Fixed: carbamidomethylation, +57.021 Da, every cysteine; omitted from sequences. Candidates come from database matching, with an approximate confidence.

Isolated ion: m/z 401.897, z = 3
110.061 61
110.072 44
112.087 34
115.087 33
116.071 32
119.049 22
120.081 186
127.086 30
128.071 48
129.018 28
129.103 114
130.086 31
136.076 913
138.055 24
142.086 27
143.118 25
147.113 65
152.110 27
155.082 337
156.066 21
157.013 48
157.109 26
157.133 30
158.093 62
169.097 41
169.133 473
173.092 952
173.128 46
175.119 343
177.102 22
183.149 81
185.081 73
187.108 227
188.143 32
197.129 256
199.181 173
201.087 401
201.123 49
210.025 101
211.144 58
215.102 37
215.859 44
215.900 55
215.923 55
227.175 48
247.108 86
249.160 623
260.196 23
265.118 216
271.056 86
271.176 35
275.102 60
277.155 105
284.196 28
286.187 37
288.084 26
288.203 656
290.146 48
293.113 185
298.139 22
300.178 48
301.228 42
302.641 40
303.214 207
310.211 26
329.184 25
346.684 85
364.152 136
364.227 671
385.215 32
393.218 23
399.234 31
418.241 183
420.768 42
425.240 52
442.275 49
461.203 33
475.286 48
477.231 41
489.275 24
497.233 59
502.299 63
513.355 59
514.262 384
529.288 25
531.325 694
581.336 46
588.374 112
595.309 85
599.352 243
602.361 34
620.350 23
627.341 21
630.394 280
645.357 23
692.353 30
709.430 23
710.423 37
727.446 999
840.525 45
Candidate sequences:
- AEYLPVIDRK, 99%
PTMs: none
Formula: C55H90N14O16
Bond coverage: 8 of 9
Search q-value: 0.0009
Source protein: PsbP C-terminal domain-containing protein (LOC100840391, A0A0Q3SFS4)
Neutral mass: 1202.669 Da
Peptide ends: one end was not made by the enzyme
Stretches of unproven order: A1-E2
Identified fragments:
- 147.113: y(1)
- 303.214: y(2)
- 152.110: y(2)^2
- 418.241: y(3)
- 531.325: y(4)
- 630.394: y(5)
- 727.446: y(6)
- 364.227: y(6)^2
- 840.525: y(7)
- 420.768: y(7)^2
- 502.299: y(8)^2
- 201.087: b(2)
- 364.152: b(3)
- 477.231: b(4)
- 529.288: b(9)^2
- 129.103: y(1)-H2O
- 130.086: y(1)-NH3
- 286.187: y(2)-NH3
- 709.430: y(6)-H2O
- 710.423: y(6)-NH3
- 173.092: a(2)
- 169.133: int. PV-CO
- 183.149: int. LP-CO
- 197.129: int. PV
- 211.144: int. LP
- 249.160: int. YL-CO
- 265.118: int. EY-CO
- 275.102: int. EY-H2O
- 277.155: int. YL
- 293.113: int. EY
- 310.211: int. LPV
- 425.240: int. PVID
- 581.336: int. PVIDR
- 112.087: imm(R-NH3)
- 136.076: imm(Y)

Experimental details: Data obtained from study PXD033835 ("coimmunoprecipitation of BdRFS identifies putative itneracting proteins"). Source organism: Brachypodium distachyon. Proteolysis was carried out with trypsin. Fragment spectra were generated by HCD and measured on Q Exactive HF.